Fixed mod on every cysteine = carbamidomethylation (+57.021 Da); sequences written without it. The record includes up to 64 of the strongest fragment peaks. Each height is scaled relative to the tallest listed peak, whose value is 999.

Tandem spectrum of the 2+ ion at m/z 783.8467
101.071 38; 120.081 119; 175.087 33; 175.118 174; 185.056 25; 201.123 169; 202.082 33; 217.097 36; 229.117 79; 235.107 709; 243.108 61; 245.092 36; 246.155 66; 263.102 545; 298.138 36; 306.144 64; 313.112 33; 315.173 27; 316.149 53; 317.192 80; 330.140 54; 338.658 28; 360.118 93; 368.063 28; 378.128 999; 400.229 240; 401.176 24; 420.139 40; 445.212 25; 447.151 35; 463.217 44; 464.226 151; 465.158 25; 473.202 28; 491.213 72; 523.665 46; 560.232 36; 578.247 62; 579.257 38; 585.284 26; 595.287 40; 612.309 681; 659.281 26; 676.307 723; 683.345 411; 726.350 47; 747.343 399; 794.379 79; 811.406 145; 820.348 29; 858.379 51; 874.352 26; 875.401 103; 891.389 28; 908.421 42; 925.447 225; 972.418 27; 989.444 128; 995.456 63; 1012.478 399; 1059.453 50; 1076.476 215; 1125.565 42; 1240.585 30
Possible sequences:
1. DFDLSNQAPDM[+15.9949]AAR, 0.99
PTMs: oxidation on M11
Elemental formula: C64H99N19O25S
Monoisotopic mass: 1565.6780 Da
Share of listed intensity explained: 92%
Cleavages seen: 12 of 13
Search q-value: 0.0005
Order taken from the database: D1-F2
Labelled peaks:
101.071 → immonium Q
120.081 → immonium F
175.118 → y1
201.123 → int. LS
202.082 → int. SN
229.117 → int. DL
235.107 → a2
243.108 → int. NQ
245.092 → b2-H2O
246.155 → y2
263.102 → b2
298.138 → int. DLS-H2O
316.149 → int. DLS
317.192 → y3
330.140 → int. SNQ
360.118 → b3-H2O
378.128 → b3
400.229 → y4-CH4SO
401.176 → int. SNQA
463.217 → a4
464.226 → y4
473.202 → b4-H2O
491.213 → b4
560.232 → b5-H2O
578.247 → b5
579.257 → y5
595.287 → y11++
612.309 → y6-CH4SO
659.281 → y6-NH3
676.307 → y6
683.345 → y7-CH4SO
747.343 → y7
811.406 → y8-CH4SO
820.348 → b7
858.379 → y8-NH3
874.352 → b8-NH3
875.401 → y8
891.389 → b8
925.447 → y9-CH4SO
972.418 → y9-NH3
989.444 → y9
1012.478 → y10-CH4SO
1059.453 → y10-NH3
1076.476 → y10
1125.565 → y11-CH4SO
1240.585 → y12-CH4SO

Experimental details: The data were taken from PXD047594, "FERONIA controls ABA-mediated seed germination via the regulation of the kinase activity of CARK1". Material from Arabidopsis thaliana was analysed. The study asks how the receptor-like kinase FERONIA controls ABA-mediated seed germination through the cytoplasmic kinase CARK1. The single deposited run is an LC-MS/MS analysis of CARK1 protein pulled down by immunoprecipitation, used to map the residues that FER phosphorylates. Recorded for this sample: material: immunoprecipitated protein; extract: immunoprecipitation, tryptic digest. Peptides were produced with trypsin as the protease. Instrument used: Q Exactive HF. Fragmentation used: HCD.